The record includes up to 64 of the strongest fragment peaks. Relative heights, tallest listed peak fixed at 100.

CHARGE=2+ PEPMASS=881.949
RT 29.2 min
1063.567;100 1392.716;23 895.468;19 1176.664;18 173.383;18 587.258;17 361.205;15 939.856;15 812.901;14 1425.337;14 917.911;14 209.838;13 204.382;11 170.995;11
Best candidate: C[Carbamidomethyl]PLTDLPAPNGQVPQR (90%)
Elemental formula: C75H123N23O24S
Intensity explained: 59%
Bond coverage: 4 of 15
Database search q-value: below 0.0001
Measured neutral mass: 1761.883 Da
Peak labels: b5+ = 587.26 | y8+ = 895.47 | y10+ = 1063.57 | y11+ = 1176.66 | y13+ = 1392.72

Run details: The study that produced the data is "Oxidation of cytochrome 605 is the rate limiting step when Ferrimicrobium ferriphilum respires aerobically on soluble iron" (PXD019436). The sample was obtained from Ferrimicrobium acidiphilum DSM 19497. The peptides come from proteins digested with trypsin. Instrument: Orbitrap Fusion; fragmentation: HCD.